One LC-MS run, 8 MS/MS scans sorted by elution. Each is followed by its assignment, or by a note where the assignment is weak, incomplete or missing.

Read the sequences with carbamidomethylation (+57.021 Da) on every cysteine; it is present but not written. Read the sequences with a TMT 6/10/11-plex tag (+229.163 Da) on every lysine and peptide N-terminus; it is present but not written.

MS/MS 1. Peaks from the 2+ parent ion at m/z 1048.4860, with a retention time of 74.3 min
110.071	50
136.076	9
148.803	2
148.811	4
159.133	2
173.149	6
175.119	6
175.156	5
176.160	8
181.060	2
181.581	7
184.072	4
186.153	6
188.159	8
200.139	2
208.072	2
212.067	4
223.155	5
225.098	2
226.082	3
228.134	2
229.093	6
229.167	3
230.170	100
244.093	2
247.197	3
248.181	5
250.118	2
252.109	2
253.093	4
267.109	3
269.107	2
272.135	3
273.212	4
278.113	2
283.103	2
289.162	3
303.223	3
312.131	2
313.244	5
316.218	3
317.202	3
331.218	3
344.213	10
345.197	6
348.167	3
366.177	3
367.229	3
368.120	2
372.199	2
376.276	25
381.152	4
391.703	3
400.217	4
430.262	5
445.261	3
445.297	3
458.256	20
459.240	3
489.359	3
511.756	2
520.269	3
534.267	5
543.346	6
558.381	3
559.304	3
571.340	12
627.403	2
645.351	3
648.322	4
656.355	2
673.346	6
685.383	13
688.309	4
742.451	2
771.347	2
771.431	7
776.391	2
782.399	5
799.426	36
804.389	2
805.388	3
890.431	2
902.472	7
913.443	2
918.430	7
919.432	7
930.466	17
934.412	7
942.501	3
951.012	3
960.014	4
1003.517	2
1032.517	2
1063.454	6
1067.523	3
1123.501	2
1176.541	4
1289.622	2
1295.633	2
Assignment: TNNNMNIQNS[Phospho]IS[Phospho]K
Estimated probability: 90%
Molecular formula: C74[13C]8H142N22[15N]2O33P2S
Theoretical neutral mass: 2094.9576 Da
Error: -0.1 ppm
Bonds covered: 8 of 12
Organism: Plasmodium falciparum
Fragment assignments: 230.170 = tag ion | 303.223 = a1 | 331.218 = b1 | 376.276 = y1 | 445.261 = b2 | 445.297 = y2-H3PO4 | 558.381 = y3-H3PO4 | 559.304 = b3 | 645.351 = a4 | 656.355 = y3 | 673.346 = b4 | 776.391 = a5 | 804.389 = b5 | 890.431 = a6 | 918.430 = b6 | 919.432 = b6 iso1

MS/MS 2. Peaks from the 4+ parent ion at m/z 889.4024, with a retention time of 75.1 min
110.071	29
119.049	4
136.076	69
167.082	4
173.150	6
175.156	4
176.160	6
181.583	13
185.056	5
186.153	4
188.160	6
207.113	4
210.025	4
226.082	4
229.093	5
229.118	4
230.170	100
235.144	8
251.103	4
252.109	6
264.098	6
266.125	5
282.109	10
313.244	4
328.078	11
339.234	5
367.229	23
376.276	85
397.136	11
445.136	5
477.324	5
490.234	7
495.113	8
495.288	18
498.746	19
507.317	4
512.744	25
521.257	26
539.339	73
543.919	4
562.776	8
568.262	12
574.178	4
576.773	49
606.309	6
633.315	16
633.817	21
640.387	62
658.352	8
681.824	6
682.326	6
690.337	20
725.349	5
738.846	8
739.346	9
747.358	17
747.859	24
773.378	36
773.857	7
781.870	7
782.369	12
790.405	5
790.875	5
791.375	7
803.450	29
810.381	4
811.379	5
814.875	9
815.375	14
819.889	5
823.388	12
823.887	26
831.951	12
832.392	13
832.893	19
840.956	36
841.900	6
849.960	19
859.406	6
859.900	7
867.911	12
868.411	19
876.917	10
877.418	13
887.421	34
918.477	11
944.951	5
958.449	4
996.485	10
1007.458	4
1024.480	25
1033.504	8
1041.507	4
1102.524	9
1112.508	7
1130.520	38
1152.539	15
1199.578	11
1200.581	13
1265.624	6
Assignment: HQYDNHQLNNSTAYVENPS[Phospho]DDYTYK
Estimated probability: 85%
Alternative assignments: HQYDNHQLNNS[Phospho]TAYVENPSDDYTYK (confidence 5%); HQYDNHQLNNST[Phospho]AYVENPSDDYTYK (confidence 5%)
The site of the modification is ambiguous.
Molecular formula: C146[13C]8H223N38[15N]2O55P
Theoretical neutral mass: 3553.5829 Da
Error: -0.7 ppm
Bonds covered: 19 of 24
Organism: Plasmodium falciparum
Fragment assignments under the best match: 110.071 = Imm-H | 136.076 = Imm-Y | 229.093 = int. NN | 229.118 = int. VE | 230.170 = tag ion | 252.109 = int. NH | 266.125 = int. HQ | 339.234 = a1 | 367.229 = b1 | 376.276 = y1 | 495.113 = int. PS[Phospho]DD | 495.288 = b2 | 512.744 = b6 2+ | 539.339 = y2 | 568.262 = b7-NH3 2+ | 576.773 = b7 2+ | 633.315 = b8 2+ | 633.817 = b8 2+ iso1 | 640.387 = y3 | 658.352 = b3 | 681.824 = b9-NH3 2+ | 682.326 = b9-NH3 2+ iso1 | 690.337 = b9 2+ | 738.846 = b10-NH3 2+ | 739.346 = b10-NH3 2+ iso1 | 747.358 = b10 2+ | 747.859 = b10 2+ iso1 | 773.378 = b4 | 781.870 = b11-H2O 2+ | 782.369 = b11-NH3 2+ | 790.875 = b11 2+ | 791.375 = b11 2+ iso1 | 803.450 = y4 | 832.392 = b12-H2O 2+ | 832.893 = b12-NH3 2+ | 867.911 = b13-H2O 2+ | 868.411 = b13-NH3 2+ | 876.917 = b13 2+ | 877.418 = b13 2+ iso1 | 887.421 = b5 | 918.477 = y5 | 958.449 = b14 2+ | 996.485 = a6 | 1007.458 = b6-NH3 | 1024.480 = b6 | 1033.504 = y6 | 1102.524 = y7-H3PO4 | 1152.539 = b7 | 1199.578 = y8-H3PO4 | 1200.581 = y8-H3PO4 iso1 | 1265.624 = b8

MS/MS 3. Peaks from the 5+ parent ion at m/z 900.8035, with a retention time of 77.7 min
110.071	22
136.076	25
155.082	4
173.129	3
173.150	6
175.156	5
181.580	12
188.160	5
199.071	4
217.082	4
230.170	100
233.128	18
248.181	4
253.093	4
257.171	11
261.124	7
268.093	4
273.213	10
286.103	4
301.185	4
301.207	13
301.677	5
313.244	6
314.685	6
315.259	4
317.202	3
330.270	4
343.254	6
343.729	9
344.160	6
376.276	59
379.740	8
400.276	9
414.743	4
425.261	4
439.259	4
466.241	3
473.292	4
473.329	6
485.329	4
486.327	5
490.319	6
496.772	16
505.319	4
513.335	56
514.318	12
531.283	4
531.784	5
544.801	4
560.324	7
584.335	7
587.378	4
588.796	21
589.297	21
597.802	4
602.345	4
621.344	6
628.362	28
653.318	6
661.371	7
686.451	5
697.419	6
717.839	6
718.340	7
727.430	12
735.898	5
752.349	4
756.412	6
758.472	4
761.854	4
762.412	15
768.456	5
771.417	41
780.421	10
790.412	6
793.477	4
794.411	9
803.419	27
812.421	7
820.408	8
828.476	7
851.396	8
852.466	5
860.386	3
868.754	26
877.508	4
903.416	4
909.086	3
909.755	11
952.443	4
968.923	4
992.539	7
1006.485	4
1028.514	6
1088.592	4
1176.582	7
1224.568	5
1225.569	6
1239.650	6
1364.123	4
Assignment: RTNIYDS[Phospho]DEESESS[Phospho]EETSKDPYSSGPYTVDHK
Estimated probability: 20%
Alternative assignments: RTNIYDS[Phospho]DEESESSEETS[Phospho]KDPYSSGPYTVDHK (confidence 20%); RTNIYDS[Phospho]DEESES[Phospho]SEETSKDPYSSGPYTVDHK (confidence 15%); RTNIYDS[Phospho]DEES[Phospho]ESSEETSKDPYSSGPYTVDHK (confidence 10%)
The site of the modification is ambiguous.
Fragment assignments under the best match: 110.071 = Imm-H | 136.076 = Imm-Y | 230.170 = tag ion | 257.171 = y2 2+ | 301.185 = b3 2+ | 314.685 = y3 2+ | 376.276 = y1 | 414.743 = y5 2+ | 439.259 = b5 2+ | 496.772 = b6 2+ | 513.335 = y2 | 531.283 = b7-H3PO4 2+ | 531.784 = b7-H3PO4 2+ iso1 | 544.801 = y7 2+ | 560.324 = int. SKD | 584.335 = b3-NH3 | 588.796 = b8-H3PO4 2+ | 589.297 = b8-H3PO4 2+ iso1 | 628.362 = y3 | 653.318 = b9-H3PO4 2+ | 661.371 = int. TSKD | 697.419 = b4-NH3 | 717.839 = b10-H3PO4 2+ | 718.340 = b10-H3PO4 2+ iso1 | 727.430 = y4 | 828.476 = y5 | 877.508 = b5 | 992.539 = b6 | 1088.592 = y7 | 1176.582 = b8-H3PO4

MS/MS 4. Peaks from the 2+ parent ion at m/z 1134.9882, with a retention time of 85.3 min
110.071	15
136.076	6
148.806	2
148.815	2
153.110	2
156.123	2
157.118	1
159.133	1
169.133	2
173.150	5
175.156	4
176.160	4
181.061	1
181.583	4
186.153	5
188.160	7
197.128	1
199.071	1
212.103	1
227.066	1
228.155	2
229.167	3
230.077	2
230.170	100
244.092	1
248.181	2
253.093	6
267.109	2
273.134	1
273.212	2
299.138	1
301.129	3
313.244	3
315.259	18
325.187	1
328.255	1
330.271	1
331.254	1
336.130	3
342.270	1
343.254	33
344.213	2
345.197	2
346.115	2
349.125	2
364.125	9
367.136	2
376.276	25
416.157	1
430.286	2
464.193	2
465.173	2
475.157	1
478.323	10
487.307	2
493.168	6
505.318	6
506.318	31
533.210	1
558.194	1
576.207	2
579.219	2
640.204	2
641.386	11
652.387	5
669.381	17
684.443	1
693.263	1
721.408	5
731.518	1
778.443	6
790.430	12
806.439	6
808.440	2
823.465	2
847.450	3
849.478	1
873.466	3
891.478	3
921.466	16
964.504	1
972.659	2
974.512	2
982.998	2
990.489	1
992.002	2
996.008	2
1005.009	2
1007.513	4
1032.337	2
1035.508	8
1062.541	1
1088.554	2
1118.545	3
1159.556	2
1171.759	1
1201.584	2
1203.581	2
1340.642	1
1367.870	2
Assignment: LYYHDNM[Oxidation]T[Phospho]SS[Phospho]FEK
Estimated probability: 80%
Alternative assignments: LYYHDNM[Oxidation]T[Phospho]S[Phospho]SFEK (confidence 10%); LYYHDNM[Oxidation]TS[Phospho]S[Phospho]FEK (confidence 5%)
The site of the modification is ambiguous.
Organism: Plasmodium falciparum
Fragment assignments under the best match: 110.071 = Imm-H | 136.076 = Imm-Y | 230.077 = int. DN | 230.170 = tag ion | 253.093 = int. HD | 273.134 = int. YH-CO | 301.129 = int. YH | 315.259 = a1 | 343.254 = b1 | 367.136 = int. HDN | 376.276 = y1 | 416.157 = int. YHD | 464.193 = int. YYH | 478.323 = a2 | 487.307 = y2-H2O | 505.318 = y2 | 506.318 = b2 | 579.219 = int. YYHD | 641.386 = a3 | 652.387 = y3 | 669.381 = b3 | 721.408 = y4-H3PO4 | 778.443 = a4 | 806.439 = b4 | 808.440 = y5-H3PO4 | 921.466 = b5 | 1007.513 = a6 | 1035.508 = b6 | 1118.545 = b7-CH4SO

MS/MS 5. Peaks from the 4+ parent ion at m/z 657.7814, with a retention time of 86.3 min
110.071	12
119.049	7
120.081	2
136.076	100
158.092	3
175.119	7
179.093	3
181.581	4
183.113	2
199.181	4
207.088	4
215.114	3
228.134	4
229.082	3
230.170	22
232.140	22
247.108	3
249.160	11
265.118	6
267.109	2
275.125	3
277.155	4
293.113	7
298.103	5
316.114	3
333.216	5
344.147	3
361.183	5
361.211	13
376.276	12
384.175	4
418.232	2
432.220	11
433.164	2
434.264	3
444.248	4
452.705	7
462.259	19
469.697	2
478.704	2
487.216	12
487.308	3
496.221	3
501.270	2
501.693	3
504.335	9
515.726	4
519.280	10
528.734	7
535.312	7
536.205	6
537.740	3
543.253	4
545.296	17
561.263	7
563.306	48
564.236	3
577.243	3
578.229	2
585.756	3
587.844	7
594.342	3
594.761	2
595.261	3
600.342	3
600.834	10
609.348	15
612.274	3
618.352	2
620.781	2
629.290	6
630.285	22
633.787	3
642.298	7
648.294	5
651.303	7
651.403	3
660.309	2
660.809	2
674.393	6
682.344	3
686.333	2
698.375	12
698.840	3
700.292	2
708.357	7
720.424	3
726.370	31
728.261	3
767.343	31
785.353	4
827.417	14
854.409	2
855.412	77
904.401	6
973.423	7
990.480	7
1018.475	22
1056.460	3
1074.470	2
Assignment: MTTYEYILNTS[Phospho]HHS[Phospho]EAEGR
Estimated probability: 60%
Alternative assignments: MTTYEYILNT[Phospho]SHHS[Phospho]EAEGR (confidence 40%)
The site of the modification is ambiguous.
Organism: Plasmodium falciparum
Fragment assignments under the best match: 110.071 = Imm-H | 136.076 = Imm-Y | 158.092 = y1-NH3 | 175.119 = y1 | 215.114 = y2-NH3 | 228.134 = int. LN | 230.170 = tag ion | 232.140 = y2 | 247.108 = int. TY-H2O | 249.160 = int. YI-CO | 265.118 = int. TY | 275.125 = int. HH | 277.155 = int. YI | 293.113 = int. YE | 333.216 = a1 | 361.183 = y3 | 361.211 = b1 | 384.175 = y7-H3PO4 2+ | 432.220 = y4 | 433.164 = y7 2+ | 434.264 = a2 | 444.248 = b2-H2O | 452.705 = y8-H3PO4 2+ | 462.259 = b2 | 501.693 = y8 2+ | 519.280 = int. EYIL | 535.312 = a3 | 536.205 = y9-H3PO4 2+ | 543.253 = y5-H2O | 545.296 = b3-H2O | 561.263 = y5 | 563.306 = b3 | 630.285 = y6-H3PO4 | 698.375 = a4 | 700.292 = y12-H3PO4 2+ | 708.357 = b4-H2O | 726.370 = b4 | 728.261 = y6 | 767.343 = y7-H3PO4 | 827.417 = a5 | 855.412 = b5 | 904.401 = y8-H3PO4 | 990.480 = a6 | 1018.475 = b6

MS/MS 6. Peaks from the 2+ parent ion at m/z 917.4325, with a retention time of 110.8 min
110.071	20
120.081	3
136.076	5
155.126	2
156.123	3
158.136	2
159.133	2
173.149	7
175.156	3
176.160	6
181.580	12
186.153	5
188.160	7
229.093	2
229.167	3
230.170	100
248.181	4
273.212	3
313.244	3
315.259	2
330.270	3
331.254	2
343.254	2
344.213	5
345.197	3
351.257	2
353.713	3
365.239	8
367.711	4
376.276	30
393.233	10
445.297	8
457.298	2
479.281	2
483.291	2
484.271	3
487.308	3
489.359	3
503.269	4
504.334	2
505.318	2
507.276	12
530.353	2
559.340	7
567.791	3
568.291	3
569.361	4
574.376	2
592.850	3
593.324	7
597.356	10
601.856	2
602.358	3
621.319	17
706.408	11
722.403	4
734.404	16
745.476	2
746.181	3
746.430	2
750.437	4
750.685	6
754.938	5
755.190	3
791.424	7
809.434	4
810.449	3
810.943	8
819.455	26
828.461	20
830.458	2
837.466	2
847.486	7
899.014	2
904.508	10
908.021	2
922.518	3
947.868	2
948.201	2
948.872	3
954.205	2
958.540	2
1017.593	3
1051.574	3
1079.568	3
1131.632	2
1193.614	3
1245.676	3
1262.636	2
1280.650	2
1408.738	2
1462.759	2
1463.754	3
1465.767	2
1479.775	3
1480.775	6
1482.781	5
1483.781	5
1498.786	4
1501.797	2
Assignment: YNNLLS[Phospho]YNS[Phospho]K
Estimated probability: 99%
Molecular formula: C70[13C]8H124N16[15N]2O28P2
Theoretical neutral mass: 1832.8517 Da
Error: -0.7 ppm
Bonds covered: 6 of 9
Organism: Plasmodium falciparum
Fragment assignments: 136.076 = Imm-Y | 230.170 = tag ion | 365.239 = a1 | 376.276 = y1 | 393.233 = b1 | 445.297 = y2-H3PO4 | 479.281 = a2 | 507.276 = b2 | 559.340 = y3-H3PO4 | 593.324 = a3 | 621.319 = b3 | 706.408 = a4 | 722.403 = y4-H3PO4 | 734.404 = b4 | 830.458 = b5-NH3 | 847.486 = b5 | 1079.568 = b7-H3PO4 | 1193.614 = b8-H3PO4

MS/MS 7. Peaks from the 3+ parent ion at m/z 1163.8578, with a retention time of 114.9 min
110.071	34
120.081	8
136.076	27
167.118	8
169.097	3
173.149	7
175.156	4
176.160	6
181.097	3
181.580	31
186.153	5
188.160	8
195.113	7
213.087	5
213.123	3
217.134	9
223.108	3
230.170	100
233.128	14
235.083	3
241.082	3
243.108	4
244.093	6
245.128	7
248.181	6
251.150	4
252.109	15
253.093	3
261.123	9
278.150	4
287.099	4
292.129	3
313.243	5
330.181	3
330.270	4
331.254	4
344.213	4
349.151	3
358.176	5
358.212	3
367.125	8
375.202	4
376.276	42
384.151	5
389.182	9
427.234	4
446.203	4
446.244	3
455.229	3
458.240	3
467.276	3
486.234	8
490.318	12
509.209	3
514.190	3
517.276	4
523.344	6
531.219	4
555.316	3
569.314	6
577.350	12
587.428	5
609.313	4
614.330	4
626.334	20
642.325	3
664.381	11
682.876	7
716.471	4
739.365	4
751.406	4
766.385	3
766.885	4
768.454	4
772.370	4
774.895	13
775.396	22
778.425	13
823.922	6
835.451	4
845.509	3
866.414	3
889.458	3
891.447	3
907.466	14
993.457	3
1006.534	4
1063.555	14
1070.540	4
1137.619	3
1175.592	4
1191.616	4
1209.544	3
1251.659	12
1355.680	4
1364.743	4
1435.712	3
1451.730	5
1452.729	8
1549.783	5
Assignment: KYGSNENLHVNSDEENDS[Phospho]Y[Phospho]YHK
Estimated probability: 20%
Alternative assignments: KYGSNENLHVNSDEENDSY[Phospho]Y[Phospho]HK (confidence 15%); KYGSNENLHVNSDEENDS[Phospho]YY[Phospho]HK (confidence 15%); KYGSNENLHVNS[Phospho]DEENDS[Phospho]YYHK (confidence 15%)
The site of the modification is ambiguous.
Fragment assignments under the best match: 110.071 = Imm-H | 136.076 = Imm-Y | 230.170 = tag ion | 376.276 = y1 | 569.314 = b6 2+ | 587.428 = b1 | 626.334 = b7 2+ | 682.876 = b8 2+ | 751.406 = b9 2+ | 1137.619 = b6 | 1251.659 = b7 | 1364.743 = b8

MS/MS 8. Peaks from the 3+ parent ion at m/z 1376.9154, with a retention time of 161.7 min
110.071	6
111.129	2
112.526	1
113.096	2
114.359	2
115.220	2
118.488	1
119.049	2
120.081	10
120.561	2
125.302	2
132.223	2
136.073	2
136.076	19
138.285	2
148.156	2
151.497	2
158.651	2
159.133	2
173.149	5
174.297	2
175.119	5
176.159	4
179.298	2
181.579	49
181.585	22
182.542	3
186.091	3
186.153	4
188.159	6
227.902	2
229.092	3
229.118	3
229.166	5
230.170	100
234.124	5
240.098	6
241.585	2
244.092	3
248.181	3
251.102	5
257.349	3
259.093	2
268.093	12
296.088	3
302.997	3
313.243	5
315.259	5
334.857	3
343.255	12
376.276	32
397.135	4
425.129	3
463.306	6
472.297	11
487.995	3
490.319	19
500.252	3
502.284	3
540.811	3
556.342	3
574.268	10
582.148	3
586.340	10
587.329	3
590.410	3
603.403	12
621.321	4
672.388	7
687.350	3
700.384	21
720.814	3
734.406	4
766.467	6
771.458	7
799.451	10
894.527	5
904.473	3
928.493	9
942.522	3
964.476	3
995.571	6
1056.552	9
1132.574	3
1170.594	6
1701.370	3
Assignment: LENNVEQNFDDYNFYS[Phospho]SEEEDY[Phospho]TQYLNK
Estimated probability: 15%
Alternative assignments: LENNVEQNFDDYNFYSS[Phospho]EEEDY[Phospho]TQYLNK (confidence 15%); LENNVEQNFDDYNFYS[Phospho]S[Phospho]EEEDYTQYLNK (confidence 15%); LENNVEQNFDDY[Phospho]NFYSSEEEDY[Phospho]TQYLNK (confidence 10%)
The site of the modification is ambiguous.
Fragment assignments under the best match: 120.081 = Imm-F | 136.076 = Imm-Y | 230.170 = tag ion | 315.259 = a1 | 343.255 = b1 | 376.276 = y1 | 472.297 = b2 | 490.319 = y2 | 586.340 = b3 | 603.403 = y3 | 672.388 = a4 | 700.384 = b4 | 766.467 = y4 | 771.458 = a5 | 799.451 = b5 | 894.527 = y5 | 928.493 = b6 | 995.571 = y6 | 1056.552 = b7 | 1170.594 = b8

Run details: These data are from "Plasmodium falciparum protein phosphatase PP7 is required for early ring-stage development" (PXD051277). Sample organism: Plasmodium falciparum 3D7. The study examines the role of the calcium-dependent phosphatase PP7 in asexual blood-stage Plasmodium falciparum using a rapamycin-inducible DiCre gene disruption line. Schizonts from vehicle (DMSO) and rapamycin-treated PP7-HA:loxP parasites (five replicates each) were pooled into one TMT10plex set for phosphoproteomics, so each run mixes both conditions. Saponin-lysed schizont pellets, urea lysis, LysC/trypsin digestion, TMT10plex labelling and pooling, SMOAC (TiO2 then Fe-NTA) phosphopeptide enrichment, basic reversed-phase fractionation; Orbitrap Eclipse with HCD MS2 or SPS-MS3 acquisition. Recorded for this sample: strain: 3D7 DiCre PP7-HA:loxP; material: schizonts (saponin-lysed parasite pellet); medium: RPMI 1640 with Albumax II in human erythrocytes; extract: SMOAC phosphopeptide enrichment, basic reversed-phase fractionation; tmt channels: vehicle (DMSO) vs rapamycin-induced PP7 disruption, 5 each; fraction: fraction 4. Proteolysis: trypsin. Tandem mass spectra were obtained on Orbitrap Eclipse by means of HCD fragmentation.